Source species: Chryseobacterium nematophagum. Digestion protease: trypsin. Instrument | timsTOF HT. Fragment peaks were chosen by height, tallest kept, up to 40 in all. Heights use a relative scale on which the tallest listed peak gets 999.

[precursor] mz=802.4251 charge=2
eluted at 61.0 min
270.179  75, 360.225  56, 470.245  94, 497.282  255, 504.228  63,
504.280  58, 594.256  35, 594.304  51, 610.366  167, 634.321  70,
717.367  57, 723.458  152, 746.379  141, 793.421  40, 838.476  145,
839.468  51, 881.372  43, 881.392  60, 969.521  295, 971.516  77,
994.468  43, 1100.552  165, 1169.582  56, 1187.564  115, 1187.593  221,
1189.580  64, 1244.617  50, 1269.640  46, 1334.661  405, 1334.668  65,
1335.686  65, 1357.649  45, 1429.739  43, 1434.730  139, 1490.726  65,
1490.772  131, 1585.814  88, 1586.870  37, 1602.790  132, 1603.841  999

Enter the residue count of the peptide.
14 amino acid residues.

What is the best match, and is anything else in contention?
1) IGVFSMMDLLHNVK, near certain, 99%

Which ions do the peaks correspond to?
b3: 270.179
y3: 360.225
y4: 497.282
b5: 504.280
y10 2+: 594.304
y5: 610.366
y12 2+: 717.367
y6: 723.458
parent-H2O 2+: 793.421
y7: 838.476
b8: 881.392
y8: 969.521
b9: 994.468
y9: 1100.552
y10-H2O: 1169.582
y10: 1187.593
b11: 1244.617
y11: 1334.661
y13: 1490.772
parent: 1603.841

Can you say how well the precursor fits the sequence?
The error is +5.9 ppm relative to the theoretical m/z of 802.4204.

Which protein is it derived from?
3-hydroxyacyl-CoA dehydrogenase/enoyl-CoA hydratase family protein (D1631_10510, A0A3M7TJF6), residues 213 to 226 (shared; other genes: 1).

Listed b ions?
b3, b5, b8, b9 and b11.

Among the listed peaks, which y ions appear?
y3, y4, y5, y6, y7, y8, y9, y10, y11, y12 and y13.